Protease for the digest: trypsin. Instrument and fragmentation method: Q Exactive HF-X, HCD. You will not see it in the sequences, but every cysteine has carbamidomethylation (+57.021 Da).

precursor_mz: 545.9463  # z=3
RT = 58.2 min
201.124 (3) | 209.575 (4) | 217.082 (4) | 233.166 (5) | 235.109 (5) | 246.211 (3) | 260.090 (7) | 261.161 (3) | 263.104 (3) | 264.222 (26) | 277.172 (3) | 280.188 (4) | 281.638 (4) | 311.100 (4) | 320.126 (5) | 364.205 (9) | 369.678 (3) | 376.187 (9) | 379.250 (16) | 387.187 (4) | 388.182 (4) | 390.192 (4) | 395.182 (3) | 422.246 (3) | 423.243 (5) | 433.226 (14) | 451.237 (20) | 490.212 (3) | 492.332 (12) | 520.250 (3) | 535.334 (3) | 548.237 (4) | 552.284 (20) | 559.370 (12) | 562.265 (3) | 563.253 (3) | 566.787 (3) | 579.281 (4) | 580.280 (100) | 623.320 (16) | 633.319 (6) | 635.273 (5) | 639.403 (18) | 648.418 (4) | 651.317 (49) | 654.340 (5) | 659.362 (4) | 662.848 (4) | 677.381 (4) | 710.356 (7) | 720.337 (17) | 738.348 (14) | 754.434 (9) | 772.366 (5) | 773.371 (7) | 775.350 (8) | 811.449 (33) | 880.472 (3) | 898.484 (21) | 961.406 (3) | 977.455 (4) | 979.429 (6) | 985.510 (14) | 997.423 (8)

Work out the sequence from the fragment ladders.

The precursor sits at m/z 545.9463 with charge 3+, so the neutral mass is 1634.817 Da.

Take water plus a proton (19.018) as the start and read the y series from the C-terminus:
y ion 264.222: +245.204 = a gap (residues unknown)
y ion 379.250: +115.028 = D
y ion 492.332: +113.082 = L/I
y ion 639.403: +147.071 = F
y ion 754.434: +115.031 = D
y ion 811.449: +57.015 = G
y ion 898.484: +87.035 = S
y ion 985.510: +87.026 = S
Last y ion to MH+: 650.31 = a gap (residues unknown)

b series from the N-terminal end, starting value H+ (1.007):
b2 277.172: +276.165 = possibly L/I + Y
b3 364.205: +87.033 = S
b4 451.237: +87.032 = S
b5 580.280: +129.043 = E
b6 651.317: +71.037 = A
b7 738.348: +87.031 = S
b ion 997.423: +259.075 = a gap (residues unknown)

Result: {276.165}SSEASSGDFLD{245.204}, incomplete where a mass is shown. Leu and Ile weigh the same, so both are written L.

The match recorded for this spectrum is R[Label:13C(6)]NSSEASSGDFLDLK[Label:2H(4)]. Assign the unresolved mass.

276.165 = R[Label:13C(6)]N (calculated 276.164)
245.204 = LK[Label:2H(4)] (calculated 245.204)
The peptide's calculated mass is 1634.815 Da.

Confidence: near certain, 99%
Fragment matches:
217.082  int(SE)
233.166  int(FL-28)
235.109  int(DF-28)
246.211  y2-18
260.090  int(SGD)
261.161  int(FL)
263.104  int(DF)
264.222  y2
277.172  b2
281.638  b5-18^2
320.126  int(GDF)
364.205  b3
369.678  b7^2
376.187  int(DFL)
379.250  y3
423.243  a4
433.226  b4-18
451.237  b4
490.212  b10-18^2
492.332  y4
552.284  a5
562.265  b5-18
563.253  b5-17
580.280  b5
623.320  a6
639.403  y5
651.317  b6
710.356  a7
720.337  b7-18
738.348  b7
754.434  y6
811.449  y7
880.472  y8-18
898.484  y8
979.429  b10-18
985.510  y9
997.423  b10